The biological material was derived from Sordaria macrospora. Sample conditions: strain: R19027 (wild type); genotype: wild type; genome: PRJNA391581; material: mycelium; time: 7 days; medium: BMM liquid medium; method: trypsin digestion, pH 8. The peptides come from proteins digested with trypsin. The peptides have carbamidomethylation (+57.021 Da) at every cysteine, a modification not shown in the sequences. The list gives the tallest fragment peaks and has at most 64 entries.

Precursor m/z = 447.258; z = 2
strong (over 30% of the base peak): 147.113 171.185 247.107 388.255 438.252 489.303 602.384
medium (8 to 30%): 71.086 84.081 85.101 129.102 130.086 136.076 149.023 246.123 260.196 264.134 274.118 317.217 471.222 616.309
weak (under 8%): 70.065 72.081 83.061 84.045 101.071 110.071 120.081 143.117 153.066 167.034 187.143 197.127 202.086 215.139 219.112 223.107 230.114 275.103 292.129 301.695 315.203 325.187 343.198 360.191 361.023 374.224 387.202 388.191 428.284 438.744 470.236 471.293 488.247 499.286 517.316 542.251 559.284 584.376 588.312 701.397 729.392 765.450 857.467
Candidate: QYLTAGLK
Chance of being right: 99%
Alternative assignments: nothing close
Modifications: none
Cleavages seen: 7 of 7
Protein's organism: Sordaria macrospora
Measured neutral mass: 892.501 Da
Order not fixed by the main ion series: none
Peak annotations: 84.05 (immonium Q-NH3) | 84.08 (immonium K-NH3) | 101.07 (a1) | 129.10 (y1-H2O) | 130.09 (y1-NH3) | 136.08 (immonium Y) | 147.11 (y1) | 187.14 (int LT-CO) | 197.13 (int LT-H2O) | 215.14 (int LT) | 230.11 (int TAG) | 260.20 (y2) | 264.13 (a2) | 274.12 (b2-H2O) | 275.10 (b2-NH3) | 292.13 (b2) | 301.70 (y6^2+) | 317.22 (y3) | 343.20 (int LTAG) | 374.22 (y7-H2O^2+) | 387.20 (b3-H2O) | 388.19 (b3-NH3) | 388.26 (y4) | 438.25 (p-H2O^2+) | 438.74 (p-NH3^2+) | 471.29 (y5-H2O) | 488.25 (b4-H2O) | 489.30 (y5) | 559.28 (b5-H2O) | 584.38 (y6-H2O) | 602.38 (y6) | 616.31 (b6-H2O) | 729.39 (b7-H2O) | 765.45 (y7)